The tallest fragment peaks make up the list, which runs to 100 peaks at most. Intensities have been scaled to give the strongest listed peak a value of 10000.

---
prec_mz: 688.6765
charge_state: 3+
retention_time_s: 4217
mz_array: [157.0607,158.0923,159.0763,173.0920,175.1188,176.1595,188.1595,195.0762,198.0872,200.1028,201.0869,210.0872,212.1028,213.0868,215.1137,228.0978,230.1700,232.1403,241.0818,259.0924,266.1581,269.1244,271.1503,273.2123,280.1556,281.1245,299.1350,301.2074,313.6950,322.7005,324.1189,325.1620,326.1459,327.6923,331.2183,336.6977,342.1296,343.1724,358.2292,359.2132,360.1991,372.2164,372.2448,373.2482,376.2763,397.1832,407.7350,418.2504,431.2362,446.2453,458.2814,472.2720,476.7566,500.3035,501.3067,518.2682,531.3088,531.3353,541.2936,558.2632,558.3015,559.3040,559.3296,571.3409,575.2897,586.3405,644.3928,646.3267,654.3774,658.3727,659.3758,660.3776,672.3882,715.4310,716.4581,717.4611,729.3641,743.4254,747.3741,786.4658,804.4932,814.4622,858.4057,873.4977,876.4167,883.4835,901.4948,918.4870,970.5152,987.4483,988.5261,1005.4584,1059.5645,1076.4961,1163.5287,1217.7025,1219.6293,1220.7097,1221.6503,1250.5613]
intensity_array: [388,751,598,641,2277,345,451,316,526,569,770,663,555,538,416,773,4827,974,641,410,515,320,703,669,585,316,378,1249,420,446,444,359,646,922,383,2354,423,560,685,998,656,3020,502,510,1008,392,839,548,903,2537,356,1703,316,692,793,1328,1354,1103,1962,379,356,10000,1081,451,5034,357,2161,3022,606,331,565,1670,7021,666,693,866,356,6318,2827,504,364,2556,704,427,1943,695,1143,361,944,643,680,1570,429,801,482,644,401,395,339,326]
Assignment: (+229.16)-AGNSLAASSAEETAGSAQGR
Match probability: 99%
Next best: -
Calculated mass: 2063.0082 Da
Mass error: -0.3 ppm
Backbone bonds with an ion: 19 of 19
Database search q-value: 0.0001
Stretches of unproven order: none
Ions assigned: {"y1": 175.1188, "y2": 232.1403, "y3": 360.1991, "y4": 431.2362, "y5": 518.2682, "y6": 575.2897, "y7": 646.3267, "y8": 747.3741, "y9": 876.4167, "y10": 1005.4584, "y11": 1076.4961, "y12": 1163.5287, "y13": 1250.5613, "b1": 301.2074, "b2": 358.2292, "b3": 472.2720, "b4": 559.3040, "b5": 672.3882, "b6": 743.4254, "b7": 814.4622, "b8": 901.4948, "b9": 988.5261, "b10": 1059.5645, "y1-NH3": 158.0923, "y2-NH3": 215.1137, "y3-NH3": 343.1724, "y6-NH3": 558.2632, "y8-H2O": 729.3641, "y9-H2O": 858.4057, "y10-H2O": 987.4483, "b4-H2O": 541.2936, "b5-H2O": 654.3774, "b8-H2O": 883.4835, "b9-H2O": 970.5152, "a1": 273.2123, "a4": 531.3088, "a5": 644.3928, "a6": 715.4310, "a7": 786.4658, "a8": 873.4977, "internal AS": 159.0763, "internal TA": 173.0920, "internal AQ": 200.1028, "internal AE": 201.0869, "internal EE-H2O": 241.0818, "internal EE": 259.0924, "tag ion": 230.1700}

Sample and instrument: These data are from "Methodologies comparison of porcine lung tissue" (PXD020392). Organism of origin: Sus scrofa domesticus. Sample details: material: lung tissue; tmt mix: control and hydrogen sulfide inhalation lung samples; fraction: fraction 4. Protein digestion was performed with trypsin. Peptides were fragmented with HCD and the spectra were recorded on Orbitrap Fusion Lumos.